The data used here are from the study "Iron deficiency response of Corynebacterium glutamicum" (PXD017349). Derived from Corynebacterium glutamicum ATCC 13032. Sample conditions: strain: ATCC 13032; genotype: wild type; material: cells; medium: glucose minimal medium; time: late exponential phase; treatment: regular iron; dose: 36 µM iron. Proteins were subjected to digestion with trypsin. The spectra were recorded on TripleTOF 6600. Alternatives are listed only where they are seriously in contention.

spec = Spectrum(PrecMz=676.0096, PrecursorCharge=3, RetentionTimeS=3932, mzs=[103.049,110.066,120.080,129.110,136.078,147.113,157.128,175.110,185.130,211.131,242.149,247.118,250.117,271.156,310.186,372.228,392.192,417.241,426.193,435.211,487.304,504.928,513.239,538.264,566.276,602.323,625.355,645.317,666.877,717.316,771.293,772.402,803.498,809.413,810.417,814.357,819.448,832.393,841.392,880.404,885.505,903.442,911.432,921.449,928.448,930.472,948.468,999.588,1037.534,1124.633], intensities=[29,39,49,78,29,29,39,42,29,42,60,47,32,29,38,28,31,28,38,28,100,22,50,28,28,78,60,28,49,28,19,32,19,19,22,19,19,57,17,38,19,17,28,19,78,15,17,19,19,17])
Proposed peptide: ALGVNLDTSNLPNDDAIQR
How sure: 0.90
PTMs: none | Calculated mass: 2025.0127 Da | Source protein: 4-alpha-glucanotransferase (Cgl2297, Q8NNA7) | Position in protein: 41-59 | Organism: Corynebacterium glutamicum | Order not shown by the fragments: A1-L2, V4-L11, P12-D14, A16-R19
Annotated peaks:
y_4 487.30
y_5 602.32
y_8 928.45
y_17++ 921.45
b_2 185.13
b_3 242.15
y_7-NH3 814.36